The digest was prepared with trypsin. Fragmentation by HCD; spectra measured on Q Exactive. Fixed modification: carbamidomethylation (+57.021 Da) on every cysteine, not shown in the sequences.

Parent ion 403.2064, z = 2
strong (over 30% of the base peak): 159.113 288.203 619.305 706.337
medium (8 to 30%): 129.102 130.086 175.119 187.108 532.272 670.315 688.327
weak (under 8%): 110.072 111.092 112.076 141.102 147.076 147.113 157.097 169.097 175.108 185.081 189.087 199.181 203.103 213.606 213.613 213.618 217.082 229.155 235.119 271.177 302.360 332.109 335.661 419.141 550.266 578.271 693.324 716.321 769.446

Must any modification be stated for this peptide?
No modification to report.

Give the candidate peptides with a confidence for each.
VSSEDLR, 0.95

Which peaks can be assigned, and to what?
175.119 is y1 +R | 288.203 is y2 +L | 532.272 is y4 +ED | 619.305 is y5 +S | 706.337 is y6 +S | 187.108 is b2 +VS | 271.177 is y2-NH3 | 688.327 is y6-H2O | 169.097 is b2-H2O | 159.113 is a2 | 189.087 is int(SE-CO) | 217.082 is int(SE) | 332.109 is int(SED) | 419.141 is int(SSED)

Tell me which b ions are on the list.
b2.

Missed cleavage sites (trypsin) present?
No missed cleavages.